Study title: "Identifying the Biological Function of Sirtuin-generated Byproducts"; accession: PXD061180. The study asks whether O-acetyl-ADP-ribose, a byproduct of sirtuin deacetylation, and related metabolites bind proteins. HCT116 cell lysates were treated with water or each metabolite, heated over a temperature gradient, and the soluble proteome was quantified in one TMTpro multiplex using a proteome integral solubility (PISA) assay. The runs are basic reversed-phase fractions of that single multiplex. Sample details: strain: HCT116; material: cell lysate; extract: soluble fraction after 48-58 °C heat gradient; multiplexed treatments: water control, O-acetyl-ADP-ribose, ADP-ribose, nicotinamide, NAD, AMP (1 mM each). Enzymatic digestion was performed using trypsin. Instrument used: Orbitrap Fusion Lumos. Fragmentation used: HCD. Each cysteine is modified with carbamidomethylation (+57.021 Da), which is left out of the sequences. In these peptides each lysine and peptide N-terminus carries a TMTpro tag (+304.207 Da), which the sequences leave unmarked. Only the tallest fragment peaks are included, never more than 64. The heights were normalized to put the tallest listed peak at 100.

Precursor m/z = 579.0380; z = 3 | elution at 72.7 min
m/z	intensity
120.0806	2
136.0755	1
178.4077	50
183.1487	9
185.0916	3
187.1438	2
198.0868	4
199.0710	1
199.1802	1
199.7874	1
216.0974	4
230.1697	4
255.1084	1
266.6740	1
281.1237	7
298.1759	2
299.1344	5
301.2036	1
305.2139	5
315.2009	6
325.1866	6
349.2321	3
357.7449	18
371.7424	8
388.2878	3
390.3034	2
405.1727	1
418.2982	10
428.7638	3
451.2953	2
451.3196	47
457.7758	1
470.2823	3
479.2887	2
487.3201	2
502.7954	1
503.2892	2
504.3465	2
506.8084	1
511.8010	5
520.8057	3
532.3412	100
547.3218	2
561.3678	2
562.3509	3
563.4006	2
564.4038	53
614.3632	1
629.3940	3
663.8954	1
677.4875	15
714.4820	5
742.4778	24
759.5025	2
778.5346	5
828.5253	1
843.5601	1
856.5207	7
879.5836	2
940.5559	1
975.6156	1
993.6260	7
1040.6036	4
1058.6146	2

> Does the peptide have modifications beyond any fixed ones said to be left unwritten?
Negative.

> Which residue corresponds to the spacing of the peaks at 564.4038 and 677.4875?
They sit 113.0837 apart, and that matches leucine or isoleucine (L/I) (residue mass 113.0841).

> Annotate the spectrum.
451.3196 y1; 564.4038 y2; 677.4875 y3; 778.5346 y4; 879.5836 y5; 993.6260 y6; 418.2982 b1; 532.3412 b2; 629.3940 b3; 742.4778 b4; 856.5207 b5; 1058.6146 b7; 975.6156 y6-H2O; 1040.6036 b7-H2O; 390.3034 a1; 504.3465 a2; 714.4820 a4; 828.5253 a5; 198.0868 int(NT-H2O); 216.0974 int(NT); 325.1866 int(NPI); 305.2139 intact tag

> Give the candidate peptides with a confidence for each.
1. LNPINTTLLK: 0.99

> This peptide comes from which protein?
Protein NDRG3 (NDRG3, Q9UGV2), residues 277 to 286.

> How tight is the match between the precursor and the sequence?
Referenced to the computed m/z of 579.0373, the error is +1.2 ppm.

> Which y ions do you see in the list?
y1, y2, y3, y4, y5 and y6.